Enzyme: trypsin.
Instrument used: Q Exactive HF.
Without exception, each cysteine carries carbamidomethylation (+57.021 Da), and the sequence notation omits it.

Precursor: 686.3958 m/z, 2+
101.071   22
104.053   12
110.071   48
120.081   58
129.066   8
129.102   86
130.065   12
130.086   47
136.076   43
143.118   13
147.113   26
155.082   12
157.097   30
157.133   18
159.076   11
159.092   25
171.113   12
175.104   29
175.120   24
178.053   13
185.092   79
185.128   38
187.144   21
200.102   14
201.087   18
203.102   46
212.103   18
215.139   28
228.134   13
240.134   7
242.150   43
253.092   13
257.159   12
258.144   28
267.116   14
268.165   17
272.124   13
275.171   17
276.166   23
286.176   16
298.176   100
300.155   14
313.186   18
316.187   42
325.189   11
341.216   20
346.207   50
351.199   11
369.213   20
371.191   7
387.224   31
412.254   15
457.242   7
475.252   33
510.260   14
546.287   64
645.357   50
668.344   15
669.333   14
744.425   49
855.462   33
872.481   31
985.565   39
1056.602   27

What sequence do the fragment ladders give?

Since the precursor at m/z 686.3958 has charge 2+, its neutral mass is 1370.777 Da.

The y ions, taken from the C-terminus, build up from water plus a proton (19.018):
y1 147.113: +128.095 = K
y2 275.171: +128.058 = Q
y3 346.207: +71.036 = A
y4 475.252: +129.045 = E
y5 546.287: +71.035 = A
y6 645.357: +99.070 = V
y7 744.425: +99.068 = V
y8 872.481: +128.056 = Q
y9 985.565: +113.084 = L/I
y10 1056.602: +71.037 = A
Subtract the last y ion from the whole peptide (MH+): 315.18 = a stretch that the mass alone does not identify

The b series goes from the N-terminus, and its starting value is a proton (1.007):
b2 203.102: +202.095 = perhaps A + M, or T + T (order unknown)
b3 316.187: +113.085 = L/I
b4 387.224: +71.037 = A

Together the steps give [202.095 Da]LALQVVAEAQK, with each open stretch written as its mass. Mass does not tell L from I, so L stands for either.

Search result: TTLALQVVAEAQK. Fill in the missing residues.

Gap 202.095 -> TT (202.095)
Calculated mass 1370.777 Da; observed 1370.777 Da.

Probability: 0.99
Assigned peaks: b3-H2O = 298.176; y1-H2O = 129.102; b2-H2O = 185.092; y5 = 546.287; y6 = 645.357; y3 = 346.207; y7 = 744.425; y1-NH3 = 130.086; b2 = 203.102; LQ internal = 242.150; b3 = 316.187; y9 = 985.565; LA internal = 185.128; y4 = 475.252; y8-NH3 = 855.462; b4 = 387.224; y8 = 872.481; TL internal = 215.139; y2-NH3 = 258.144; y10 = 1056.602; y1 = 147.113; immonium Q = 101.071; TL-CO internal = 187.144; LQV internal = 341.216; b4-H2O = 369.213; LA-CO internal = 157.133; AE internal = 201.087; ALQ internal = 313.186; y2 = 275.171; TLA-H2O internal = 268.165; TLA internal = 286.176; ALQV internal = 412.254; VAE internal = 300.155; AQ internal = 200.102; VA-CO internal = 143.118; QV internal = 228.134; AEA internal = 272.124; VA internal = 171.113; y2-H2O = 257.159; y4-H2O = 457.242; VAEA internal = 371.191